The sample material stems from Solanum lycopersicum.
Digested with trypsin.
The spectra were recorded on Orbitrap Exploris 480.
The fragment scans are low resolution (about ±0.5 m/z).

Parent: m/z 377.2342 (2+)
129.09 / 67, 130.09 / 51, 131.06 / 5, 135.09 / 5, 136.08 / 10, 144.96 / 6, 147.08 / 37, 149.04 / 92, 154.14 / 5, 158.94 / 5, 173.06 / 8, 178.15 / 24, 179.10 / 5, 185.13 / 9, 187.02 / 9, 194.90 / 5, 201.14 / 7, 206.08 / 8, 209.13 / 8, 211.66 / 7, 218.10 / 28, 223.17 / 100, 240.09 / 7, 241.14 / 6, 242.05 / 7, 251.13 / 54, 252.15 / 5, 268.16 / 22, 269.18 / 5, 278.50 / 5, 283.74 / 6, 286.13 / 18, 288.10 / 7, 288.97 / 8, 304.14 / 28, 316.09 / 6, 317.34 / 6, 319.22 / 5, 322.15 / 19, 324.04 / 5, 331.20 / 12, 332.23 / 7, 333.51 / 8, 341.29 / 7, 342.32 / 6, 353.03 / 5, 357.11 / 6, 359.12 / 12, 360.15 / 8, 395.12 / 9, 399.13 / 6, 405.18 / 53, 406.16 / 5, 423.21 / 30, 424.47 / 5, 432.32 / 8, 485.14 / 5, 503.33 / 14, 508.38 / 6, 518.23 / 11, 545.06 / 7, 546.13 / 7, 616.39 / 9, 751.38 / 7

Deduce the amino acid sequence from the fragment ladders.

The uncharged mass of the precursor at m/z 377.2342 (2+) is 752.454 Da.

From the C-terminus, the y series, with water plus one proton (19.018) as its origin:
y1 147.08: +128.06 = K/Q
y2 218.10: +71.02 = A
y3 331.20: +113.10 = L/I
y4 432.32: +101.12 = T
y5 503.33: +71.01 = A
y6 616.39: +113.06 = L/I
Spacing between the final y ion and MH+: 137.07 = H

b-ion series, N-terminus onward, starting at 1.007 (a proton):
b2 251.13: +250.12 = a gap that could be H + L/I, or S + Y
b3 322.15: +71.02 = A
b4 423.21: +101.06 = T
Between the last b ion and the whole peptide (MH+ - H2O): 312.24 = tentatively R + R

The spectrum matches HIATIAK, whose calculated mass is 752.454 Da. These steps cannot tell L from I or K from Q.

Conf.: 0.99
Fragment ions:
a2 223.17
y1-H2O 129.09
b2 251.13
b4-H2O 405.18
y1 147.08
b4 423.21
b3-H2O 304.14
y2 218.10
b3 322.15
y5 503.33
y3 331.20
b5-H2O 518.23
y6 616.39
y4 432.32
y2-NH3 201.14
b4-H2O+i 406.16